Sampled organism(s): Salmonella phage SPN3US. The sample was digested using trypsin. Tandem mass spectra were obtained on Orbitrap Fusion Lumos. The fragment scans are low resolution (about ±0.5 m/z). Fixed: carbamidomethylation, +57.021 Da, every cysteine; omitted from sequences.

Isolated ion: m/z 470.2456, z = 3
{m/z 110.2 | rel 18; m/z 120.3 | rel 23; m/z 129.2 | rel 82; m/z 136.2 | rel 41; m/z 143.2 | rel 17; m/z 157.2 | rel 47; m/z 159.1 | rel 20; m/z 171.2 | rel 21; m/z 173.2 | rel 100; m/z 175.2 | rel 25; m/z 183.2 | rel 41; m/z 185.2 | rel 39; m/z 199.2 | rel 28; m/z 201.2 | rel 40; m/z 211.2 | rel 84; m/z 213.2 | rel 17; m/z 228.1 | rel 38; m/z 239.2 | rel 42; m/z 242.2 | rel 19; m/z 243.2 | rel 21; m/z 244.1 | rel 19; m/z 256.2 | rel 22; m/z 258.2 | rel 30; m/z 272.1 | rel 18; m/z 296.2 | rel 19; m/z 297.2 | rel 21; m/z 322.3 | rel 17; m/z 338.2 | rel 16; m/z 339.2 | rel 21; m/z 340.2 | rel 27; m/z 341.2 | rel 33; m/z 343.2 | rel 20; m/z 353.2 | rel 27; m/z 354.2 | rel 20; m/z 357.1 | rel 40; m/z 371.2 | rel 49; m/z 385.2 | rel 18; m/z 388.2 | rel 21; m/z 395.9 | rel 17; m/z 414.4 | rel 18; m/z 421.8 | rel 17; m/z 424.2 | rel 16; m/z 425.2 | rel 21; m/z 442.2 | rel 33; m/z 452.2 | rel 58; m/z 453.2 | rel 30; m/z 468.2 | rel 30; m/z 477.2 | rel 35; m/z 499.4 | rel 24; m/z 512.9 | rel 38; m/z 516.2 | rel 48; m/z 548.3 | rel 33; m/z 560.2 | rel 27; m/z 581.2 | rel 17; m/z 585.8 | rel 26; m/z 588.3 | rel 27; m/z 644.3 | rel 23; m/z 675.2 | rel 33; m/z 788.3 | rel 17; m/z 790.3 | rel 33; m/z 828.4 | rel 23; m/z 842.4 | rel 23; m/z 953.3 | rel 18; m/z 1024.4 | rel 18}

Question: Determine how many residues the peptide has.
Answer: 12 residues in total.

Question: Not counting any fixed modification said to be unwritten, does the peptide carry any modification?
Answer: No modification to report.

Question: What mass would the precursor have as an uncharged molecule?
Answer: By the relation M = (m/z − 1.00728) × 3, M is 1407.715 Da.

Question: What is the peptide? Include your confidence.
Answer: SLLAAYSDHIYR 99%

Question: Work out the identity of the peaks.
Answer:
y1	175.2
y2	338.2
y4	588.3
y6	790.3
y6++	395.9
y7	953.3
y7++	477.2
y8	1024.4
y8++	512.9
y9++	548.3
b2	201.2
b4	385.2
y1-H2O	157.2
b3-H2O	296.2
a2	173.2
imm(H)	110.2
imm(Y)	136.2

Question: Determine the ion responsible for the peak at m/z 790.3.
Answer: Peak at m/z 790.3, assigned y6: the last 6 residues (SDHIYR), charge 1+.